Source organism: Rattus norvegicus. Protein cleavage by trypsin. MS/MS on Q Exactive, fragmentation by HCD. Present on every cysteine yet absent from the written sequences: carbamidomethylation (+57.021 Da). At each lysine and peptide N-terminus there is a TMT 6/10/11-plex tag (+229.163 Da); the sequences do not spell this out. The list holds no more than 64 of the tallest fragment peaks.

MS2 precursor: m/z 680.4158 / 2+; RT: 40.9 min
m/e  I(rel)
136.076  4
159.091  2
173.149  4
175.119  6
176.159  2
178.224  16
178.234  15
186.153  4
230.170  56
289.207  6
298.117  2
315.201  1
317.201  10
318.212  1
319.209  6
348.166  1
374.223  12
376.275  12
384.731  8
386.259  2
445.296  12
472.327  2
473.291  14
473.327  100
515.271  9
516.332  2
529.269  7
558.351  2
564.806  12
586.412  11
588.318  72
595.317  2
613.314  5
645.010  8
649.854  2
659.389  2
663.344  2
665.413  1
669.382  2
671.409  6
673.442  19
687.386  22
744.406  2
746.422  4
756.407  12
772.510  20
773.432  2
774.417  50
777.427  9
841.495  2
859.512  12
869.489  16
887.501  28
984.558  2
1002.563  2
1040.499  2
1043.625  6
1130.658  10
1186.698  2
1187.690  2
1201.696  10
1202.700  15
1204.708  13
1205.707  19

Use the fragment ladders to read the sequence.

With a charge of 2+, the precursor at m/z 680.4158 amounts to 1358.817 Da as a neutral molecule.

y fragments, read from the C-terminus, starting with one water and one proton (19.018):
y1 376.275: +357.257 = K(+229.16)
y2 473.327: +97.052 = P
y3 586.412: +113.085 = L/I
y4 673.442: +87.030 = S
y5 772.510: +99.068 = V
y(n) 1043.625: +271.115 = a gap that fits D + R (order open)
From the last y ion up to MH+: 316.20 = S with the terminal +229.16

The b ladder begins at 1.007 (a proton) and is read from the N-terminus:
b1 317.201: +316.194 = S with the terminal +229.16
b2 374.223: +57.022 = G
b3 473.291: +99.068 = V
b4 588.318: +115.027 = D
b5 687.386: +99.068 = V
b6 774.417: +87.031 = S
b7 887.501: +113.084 = L/I
b8 984.558: +97.057 = P
Mass difference, last b ion to MH+ minus H2O: 357.26 = K(+229.16)

The matched peptide is SGVDVSLPK, calculated mass 1358.818 Da. The ladders do not distinguish L from I.

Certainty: 99%
Peak labels: y1 +K 376.275; y2 +P 473.327; y3 +L 586.412; y4 +S 673.442; y5 +V 772.510; y8 +GVD 1043.625; b1 +S 317.201; b2 +G 374.223; b3 +V 473.291; b4 +D 588.318; b5 +V 687.386; b6 +S 774.417; b7 +L 887.501; b8 +P 984.558; b6-18 756.407; b7-18 869.489; a1 289.207; a3 445.296; a5 659.389; a6 746.422; a7 859.512; precursor-18^2 671.409; whole tag 230.170